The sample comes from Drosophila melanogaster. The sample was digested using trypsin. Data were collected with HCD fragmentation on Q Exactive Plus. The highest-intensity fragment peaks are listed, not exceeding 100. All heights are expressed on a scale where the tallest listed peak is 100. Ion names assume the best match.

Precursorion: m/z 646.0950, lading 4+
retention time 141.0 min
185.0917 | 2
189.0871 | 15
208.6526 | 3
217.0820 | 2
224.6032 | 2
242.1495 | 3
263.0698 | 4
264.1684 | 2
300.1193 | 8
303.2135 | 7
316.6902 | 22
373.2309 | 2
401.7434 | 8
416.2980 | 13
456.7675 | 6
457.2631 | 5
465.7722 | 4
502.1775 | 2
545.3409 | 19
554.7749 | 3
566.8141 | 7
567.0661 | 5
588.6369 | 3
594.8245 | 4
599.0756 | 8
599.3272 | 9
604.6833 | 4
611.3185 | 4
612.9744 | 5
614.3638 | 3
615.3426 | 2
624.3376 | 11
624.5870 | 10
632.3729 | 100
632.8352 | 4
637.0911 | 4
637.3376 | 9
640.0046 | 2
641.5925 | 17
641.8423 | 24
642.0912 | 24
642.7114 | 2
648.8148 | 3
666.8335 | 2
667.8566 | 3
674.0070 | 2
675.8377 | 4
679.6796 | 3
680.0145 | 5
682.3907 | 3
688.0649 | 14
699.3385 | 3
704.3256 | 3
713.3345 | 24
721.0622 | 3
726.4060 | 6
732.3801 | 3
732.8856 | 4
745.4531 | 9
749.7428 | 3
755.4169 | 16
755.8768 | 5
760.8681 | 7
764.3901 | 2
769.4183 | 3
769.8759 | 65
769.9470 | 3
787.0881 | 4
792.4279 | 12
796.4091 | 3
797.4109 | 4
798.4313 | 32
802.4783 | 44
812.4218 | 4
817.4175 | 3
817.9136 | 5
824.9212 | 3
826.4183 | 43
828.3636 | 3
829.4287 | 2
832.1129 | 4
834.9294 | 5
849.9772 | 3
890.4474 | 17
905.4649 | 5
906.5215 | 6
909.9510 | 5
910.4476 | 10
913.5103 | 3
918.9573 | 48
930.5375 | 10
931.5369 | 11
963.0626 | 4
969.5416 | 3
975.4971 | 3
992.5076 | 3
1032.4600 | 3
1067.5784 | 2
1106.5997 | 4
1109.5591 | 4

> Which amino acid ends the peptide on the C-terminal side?
Arginine, R.

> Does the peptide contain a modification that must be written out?
No.

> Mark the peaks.
y5+ (632.37) | b13++ (769.88) | b16++ (918.96) | y7+ (802.48) | b14++ (826.42) | y20+++ (798.43) | b12++ (713.33) | parent-NH3++++ (641.84) | parent-NH3++++ isotope (642.09) | y5++ (316.69) | y4+ (545.34) | parent-H2O++++ (641.59) | b15++ (890.45) | y19+++ (755.42) | b2+ (189.09) | y17+++ (688.06) | y3+ (416.30) | y21++++ (624.34) | y8+ isotope (931.54) | y8+ (930.54) | b16-NH3++ (910.45) | y21++++ isotope (624.59) | y20++++ isotope (599.33) | y6+ (745.45) | b3-H2O+ (300.12) | y20++++ (599.08) | y7++ (401.74) | y19++++ (566.81) | b13-H2O++ (760.87) | y2+ (303.21) | y15++ (906.52) | y18+++ (726.41) | y8-H2O++ (456.77) | b16+++ (612.97) | b16-H2O++ (909.95) | b14-H2O++ isotope (817.91) | y8-NH3++ (457.26) | y19++++ isotope (567.07) | b18+++ isotope (680.01) | y21+++ (832.11) | y16++ (963.06) | y8++ (465.77) | y15+++ (604.68) | b14-H2O++ (817.42) | b17++ (975.50) | y3++ (208.65) | y14++ (849.98) | y5-H2O+ (614.36) | y8-NH3+ (913.51) | int(IQ) (242.15) | b12-H2O++ (704.33) | b11++ (648.81) | b18+++ (679.68) | int(ES) (217.08) | y6++ (373.23) | b5-H2O+ (502.18) | y4-H2O++ (264.17) | y5-NH3+ (615.34)

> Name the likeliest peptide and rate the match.
* STESDHLIQREELLQGISEIKR (0.99)